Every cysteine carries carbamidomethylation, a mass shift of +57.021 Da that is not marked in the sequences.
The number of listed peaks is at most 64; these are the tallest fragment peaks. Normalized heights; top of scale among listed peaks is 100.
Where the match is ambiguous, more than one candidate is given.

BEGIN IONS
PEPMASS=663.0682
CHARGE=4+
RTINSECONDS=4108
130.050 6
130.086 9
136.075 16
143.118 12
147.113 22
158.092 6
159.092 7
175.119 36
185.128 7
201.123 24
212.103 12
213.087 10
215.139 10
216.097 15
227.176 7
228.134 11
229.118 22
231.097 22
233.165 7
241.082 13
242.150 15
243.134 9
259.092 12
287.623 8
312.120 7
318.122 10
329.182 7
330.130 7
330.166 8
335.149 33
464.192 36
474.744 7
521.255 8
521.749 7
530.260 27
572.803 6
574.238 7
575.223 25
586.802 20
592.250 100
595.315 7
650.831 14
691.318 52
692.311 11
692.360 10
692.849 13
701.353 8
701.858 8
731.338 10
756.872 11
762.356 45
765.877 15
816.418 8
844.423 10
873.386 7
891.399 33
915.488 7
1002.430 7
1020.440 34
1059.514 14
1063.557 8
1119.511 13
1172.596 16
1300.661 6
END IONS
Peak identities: a1 = 143.118, y1-17 = 158.092, y1 = 175.119, int. LS = 201.123, int. TE-18 = 213.087, int. SQ = 216.097, int. VQ = 228.134, int. DL = 229.118, int. TE = 231.097, int. EE-18 = 241.082, int. QL = 242.150, int. EE = 259.092, y4-18^2 = 287.623, int. EEA-18 = 312.120, y2-17 = 318.122, int. LSQ = 329.182, int. EEA = 330.130, int. TEV = 330.166, y2 = 335.149, y3 = 464.192, b9-18^2 = 521.255, b9-17^2 = 521.749, b9^2 = 530.260, y4-18 = 574.238, y4-17 = 575.223, b10^2 = 586.802, y4 = 592.250, b11^2 = 650.831, y5 = 691.318, b12^2 = 701.353, b12^2 M+1 = 701.858, b6 = 731.338, b13-18^2 = 756.872, y6 = 762.356, b13^2 = 765.877, b7 = 844.423, y7-18 = 873.386, y7 = 891.399, y8-18 = 1002.430, y8 = 1020.440, b9 = 1059.514, y9 = 1119.511, b10 = 1172.596, b11 = 1300.661
Likeliest peptide: (+42.01)-KKMDADLSQLQTEVEEAVQECR (0.99)
Modified residues: acetylation on the N-terminus; Calculated monoisotopic mass: 2648.2422 Da; Error: +0.6 ppm; Share of listed intensity explained: 81%; Cleavages seen: 15 of 21; Source protein: Myosin-7 (MYH7, P12883); Protein positions: 1728-1749; Protein's organism: Homo sapiens; Neutral mass: 2648.244 Da; Order not fixed by the main ion series: K1-D6, S8-Q9

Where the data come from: The specimen is from Homo sapiens. Sample conditions: clinical group: histologically normal; time: fetal; material: heart; extract: SDS-PAGE gel protein fractionation; method: gel fractionation, LTQ Orbitrap Velos; fraction: 06. Digestion enzyme: trypsin. Fragmentation by HCD.